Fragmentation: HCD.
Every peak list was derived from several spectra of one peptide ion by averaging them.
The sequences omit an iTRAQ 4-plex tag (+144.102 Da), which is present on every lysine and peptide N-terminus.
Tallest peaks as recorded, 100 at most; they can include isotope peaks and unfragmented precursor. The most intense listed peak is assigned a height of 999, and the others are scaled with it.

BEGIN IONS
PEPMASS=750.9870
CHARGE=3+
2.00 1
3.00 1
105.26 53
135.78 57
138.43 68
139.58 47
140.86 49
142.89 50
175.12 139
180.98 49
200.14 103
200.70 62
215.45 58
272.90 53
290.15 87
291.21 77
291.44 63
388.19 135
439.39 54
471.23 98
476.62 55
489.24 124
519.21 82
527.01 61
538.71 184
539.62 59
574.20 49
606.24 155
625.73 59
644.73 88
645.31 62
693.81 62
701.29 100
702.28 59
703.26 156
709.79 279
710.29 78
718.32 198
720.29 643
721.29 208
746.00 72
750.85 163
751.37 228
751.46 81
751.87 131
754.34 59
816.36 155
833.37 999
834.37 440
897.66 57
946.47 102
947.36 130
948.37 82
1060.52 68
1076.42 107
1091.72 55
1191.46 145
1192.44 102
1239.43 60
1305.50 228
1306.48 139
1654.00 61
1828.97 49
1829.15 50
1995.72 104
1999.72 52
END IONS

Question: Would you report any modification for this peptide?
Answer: No modification to report.

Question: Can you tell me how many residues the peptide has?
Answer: Its length is 19 residues.

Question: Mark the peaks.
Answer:
833.37  y7
720.29  y6
834.37  y7 iso1
709.79  y12(2+)
1305.50  b11
721.29  y6 iso1
718.32  b6
703.26  y6-NH3
606.24  y5
816.36  y7-NH3
1191.46  b10
1306.48  b11 iso1
175.12  y1
388.19  b3
947.36  b8
489.24  b4
1076.42  b9
946.47  y8
1192.44  b10 iso1
701.29  b6-NH3
471.23  b4-H2O
290.15  y2
519.21  y4
948.37  b8 iso1
710.29  y12(2+) iso1
1060.52  y9
702.28  y6-H2O

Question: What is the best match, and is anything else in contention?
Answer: GDATNDDNEDNIINSNDDR - 99%

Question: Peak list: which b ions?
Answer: b3, b4, b6, b8, b9, b10 and b11.